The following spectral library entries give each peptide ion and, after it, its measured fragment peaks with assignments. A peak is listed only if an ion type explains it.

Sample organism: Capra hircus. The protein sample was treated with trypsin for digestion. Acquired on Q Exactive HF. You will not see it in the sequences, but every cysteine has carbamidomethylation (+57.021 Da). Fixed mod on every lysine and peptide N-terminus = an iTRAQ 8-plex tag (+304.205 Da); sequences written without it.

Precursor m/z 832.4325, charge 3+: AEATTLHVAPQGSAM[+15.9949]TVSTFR
    101.070  2.43 [immonium Q]
    110.071  100.00 [immonium H]
    175.119  6.73 [y_1]
    209.140  5.74 [int. HV-CO]
    237.135  3.21 [int. HV]
    251.149  1.84 [int. LH]
    376.245  8.40 [b_1]
    505.285  6.66 [b_2]
    510.268  3.80 [y_4]
    514.787  23.99 [b_7(2+)]
    576.327  7.68 [b_3]
    609.333  7.15 [y_5]
    659.365  5.26 [b_4-H2O]
    677.367  6.09 [b_4]
    710.384  3.73 [y_6]
    750.427  2.19 [a_5]
    760.411  16.78 [b_5-H2O]
    778.424  23.03 [b_5]
    863.518  6.72 [a_6]
    864.457  3.05 [y_8-CH4SO]
    873.492  17.64 [b_6-H2O]
    891.507  30.71 [b_6]
    951.476  3.36 [y_18-H2O(2+)]
    1072.508  2.95 [y_10]
    1136.574  5.61 [y_11-CH4SO]
    1233.621  36.77 [y_12-CH4SO]
    1297.628  3.87 [y_12]
    1304.660  16.28 [y_13-CH4SO]
Conf.: firm

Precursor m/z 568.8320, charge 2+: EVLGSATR
    102.055  6.79 [immonium E]
    112.087  15.96 [immonium R-NH3]
    158.092  23.68 [y_1-NH3]
    173.092  6.63 [int. AT]
    175.119  69.97 [y_1]
    240.134  5.56 [int. LGS-H2O]
    258.146  5.44 [int. LGS]
    259.141  26.15 [y_2-NH3]
    276.166  6.68 [y_2]
    305.212  8.14 [tag ion]
    330.177  11.47 [y_3-NH3]
    347.205  7.91 [y_3]
    406.257  11.55 [a_1]
    434.251  100.00 [b_1]
    474.233  9.69 [y_5-NH3]
    491.258  44.52 [y_5]
    505.324  10.53 [a_2]
    533.320  43.47 [b_2]
    559.827  7.12 [prec-H2O(2+)]
    587.315  9.73 [y_6-NH3]
    604.342  45.30 [y_6]
    646.405  16.97 [b_3]
    703.413  76.18 [y_7]
    772.447  14.56 [b_5-H2O]
    790.452  13.11 [b_5]
    861.494  5.91 [b_6]
Conf.: firm

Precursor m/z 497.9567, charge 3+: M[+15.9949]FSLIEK
    102.055  17.52 [immonium E]
    305.208  38.84 [tag ion]
    451.315  58.04 [y_1]
    452.244  100.00 [b_1]
    535.316  6.36 [b_2-CH4SO]
    562.348  19.21 [y_2-H2O]
    571.320  11.43 [a_2]
    580.357  46.46 [y_2]
    599.312  23.81 [b_2]
    622.346  19.19 [b_3-CH4SO]
    658.354  8.95 [a_3]
    668.334  35.72 [b_3-H2O]
    686.347  35.93 [b_3]
    693.445  16.68 [y_3]
    771.434  10.75 [a_4]
    781.419  10.52 [b_4-H2O]
    799.427  21.81 [b_4]
Conf.: firm

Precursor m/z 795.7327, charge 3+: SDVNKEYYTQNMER
    101.071  7.02 [immonium Q]
    102.055  7.85 [immonium E]
    104.053  7.85 [immonium M]
    136.076  42.73 [immonium Y]
    158.092  10.26 [y_1-NH3]
    175.119  76.28 [y_1]
    304.161  13.07 [y_2]
    305.210  14.48 [tag ion]
    392.241  20.64 [b_1]
    435.204  13.30 [y_3]
    489.255  13.43 [b_2-H2O]
    507.267  100.00 [b_2]
    532.215  9.60 [y_4-NH3]
    549.240  9.38 [y_4]
    576.842  10.93 [b_5(2+)]
    606.336  19.64 [b_3]
    641.365  23.26 [b_6(2+)]
    660.281  7.06 [y_5-NH3]
    677.308  17.30 [y_5]
    720.374  31.03 [b_4]
    722.896  11.02 [b_7(2+)]
    778.346  42.50 [y_6]
    804.424  10.51 [b_8(2+)]
    939.971  8.26 [y_12(2+)]
    941.413  44.40 [y_7]
    1032.504  13.50 [b_12-H2O(2+)]
    1087.462  7.60 [y_8-NH3]
    1104.476  59.21 [y_8]
    1215.501  13.23 [y_9-H2O]
    1233.523  36.01 [y_9]
Conf.: firm

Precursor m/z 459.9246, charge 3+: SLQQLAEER
    101.071  79.30 [immonium Q]
    102.055  11.33 [immonium E]
    158.093  12.72 [y_1-NH3]
    175.119  50.93 [y_1]
    287.137  12.08 [y_2-NH3]
    304.162  44.90 [y_2]
    392.240  100.00 [b_1]
    433.204  16.53 [y_3]
    477.329  15.39 [a_2]
    487.315  23.48 [b_2-H2O]
    504.240  59.27 [y_4]
    505.325  30.47 [b_2]
    605.383  9.02 [a_3]
    617.323  26.34 [y_5]
    633.379  24.74 [b_3]
    727.378  7.24 [y_6-H2O]
    728.358  13.13 [y_6-NH3]
    745.385  22.93 [y_6]
    856.426  7.21 [y_7-NH3]
Conf.: firm

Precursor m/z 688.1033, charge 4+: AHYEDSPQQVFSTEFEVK
    101.071  44.99 [immonium Q]
    102.055  21.85 [immonium E]
    110.072  17.91 [immonium H]
    136.076  17.96 [immonium Y]
    226.119  35.36 [int. PQ]
    249.125  14.25 [int. EF-CO]
    257.156  13.25 [b_2(2+)]
    277.120  14.62 [int. EF]
    338.688  7.49 [b_3(2+)]
    354.177  22.34 [int. PQQ]
    376.246  22.36 [b_1]
    403.210  13.45 [b_4(2+)]
    451.316  79.55 [y_1]
    460.725  30.20 [b_5(2+)]
    485.310  7.73 [a_2]
    495.235  48.11 [b_6-H2O(2+)]
    504.239  100.00 [b_6(2+)]
    513.310  28.27 [b_2]
    543.761  11.62 [b_7-H2O(2+)]
    550.381  34.77 [y_2]
    552.768  28.64 [b_7(2+)]
    616.793  83.75 [b_8(2+)]
    672.316  13.98 [b_9-NH3(2+)]
    676.374  12.54 [b_3]
    679.424  18.98 [y_3]
    680.826  59.59 [b_9(2+)]
    730.354  14.94 [b_10(2+)]
    826.496  15.31 [y_4]
    920.440  17.62 [b_5]
    955.526  11.60 [y_5]
    989.467  16.87 [b_6-H2O]
    1007.472  34.80 [b_6]
    1232.583  17.41 [b_8]
Conf.: firm